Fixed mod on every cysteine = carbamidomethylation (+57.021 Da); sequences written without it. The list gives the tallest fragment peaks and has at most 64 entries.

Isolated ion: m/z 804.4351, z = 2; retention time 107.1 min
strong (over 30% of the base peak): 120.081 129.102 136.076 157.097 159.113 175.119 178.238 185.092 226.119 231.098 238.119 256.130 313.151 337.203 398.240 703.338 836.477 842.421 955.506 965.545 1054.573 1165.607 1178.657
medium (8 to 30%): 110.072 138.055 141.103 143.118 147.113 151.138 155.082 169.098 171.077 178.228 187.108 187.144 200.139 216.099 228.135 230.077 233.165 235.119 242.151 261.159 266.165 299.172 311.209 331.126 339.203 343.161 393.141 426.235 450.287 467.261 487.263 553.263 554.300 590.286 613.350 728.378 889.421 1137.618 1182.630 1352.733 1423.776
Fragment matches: Imm-Y at 136.076 | PA-CO internal at 141.103 | y1+ at 151.138 | a2+ at 157.097 | PA internal at 169.098 | b2+ at 185.092 | PAG internal at 226.119 | a3+ at 228.135 | ND internal at 230.077 | b3-H2O+ at 238.119 | LQ internal at 242.151 | b3+ at 256.130 | y2+ at 266.165 | GLQ internal at 299.172 | b4+ at 313.151 | y3+ at 337.203 | PAGL internal at 339.203 | LND internal at 343.161 | NDY internal at 393.141 | a5+ at 398.240 | b5+ at 426.235 | y4+ at 450.287 | PAGLQ internal at 467.261 | b6+ at 554.300 | y5+ at 613.350 | y6+ at 728.378 | y7+ at 842.421 | y8+ at 955.506 | y9+ at 1054.573 | y10-NH3+ at 1165.607 | y10+ at 1182.630 | y12+ at 1352.733 | y13+ at 1423.776
Peptide: SPAGLQVLNDYLADK[Label:2H(4)] (0.99)
Formula: C71H110[2H]4N18O24
Monoisotopic mass: 1606.8504 Da
Matched intensity: 55%
Backbone bonds with an ion: 13 of 14
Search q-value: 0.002
From protein: Elongation factor 1-beta (EEF1B2, P24534)
Residues: 8-22
Observed mass: 1606.856 Da
Stretches of unproven order: S1-P2

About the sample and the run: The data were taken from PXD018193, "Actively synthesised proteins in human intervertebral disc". Species: Homo sapiens. Proteolytic enzyme: trypsin. Instrument: Orbitrap Fusion Lumos, HCD.